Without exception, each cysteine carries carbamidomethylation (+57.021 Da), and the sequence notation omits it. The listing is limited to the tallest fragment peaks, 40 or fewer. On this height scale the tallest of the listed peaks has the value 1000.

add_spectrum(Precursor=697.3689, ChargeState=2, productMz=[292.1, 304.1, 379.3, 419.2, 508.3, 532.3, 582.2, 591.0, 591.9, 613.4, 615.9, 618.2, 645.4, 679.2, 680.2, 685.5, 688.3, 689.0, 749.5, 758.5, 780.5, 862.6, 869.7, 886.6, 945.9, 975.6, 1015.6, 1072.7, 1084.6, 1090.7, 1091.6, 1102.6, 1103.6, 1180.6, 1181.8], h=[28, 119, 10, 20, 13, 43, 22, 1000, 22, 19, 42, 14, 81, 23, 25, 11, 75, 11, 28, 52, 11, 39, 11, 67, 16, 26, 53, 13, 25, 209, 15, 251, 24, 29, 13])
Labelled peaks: 304.1: y2, 419.2: y3, 532.3: y4, 645.4: y5, 758.5: y6, 886.6: y7, 1015.6: y8, 1102.6: y9, 615.9: y10++, 379.3: b3, 508.3: b4, 749.5: b6, 862.6: b7, 975.6: b8, 1090.7: b9, 1084.6: y9-H2O, 1072.7: b9-H2O, 1091.6: b9 iso1, 1103.6: y9 iso1
Interpretation: YKSEQLILDER
Confidence in the match: almost certain, 99%
Mods: none | Elemental formula: C61H100N16O21 | Calculated monoisotopic mass: 1392.7249 Da | Precursor mass error: -1.2 ppm | Cleavages seen: 9 of 10 | Protein: Small heat shock protein Hsp20 (NWMN_2287, A0A0H3KET3) | Location: 82-92 | Neutral mass: 1392.723 Da | Order not shown by the fragments: E10-R11

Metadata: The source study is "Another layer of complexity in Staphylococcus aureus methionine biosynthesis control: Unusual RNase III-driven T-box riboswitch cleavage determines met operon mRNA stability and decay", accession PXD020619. Organism of origin: Staphylococcus aureus subsp. aureus str. Newman. The sample: strain: Newman; material: cells; medium: chemically defined medium without methionine; treatment: methionine addition after methionine deprivation; dose: 10 mM methionine. The enzyme used for digestion was trypsin. Expect fragment mass errors of up to 0.5 m/z.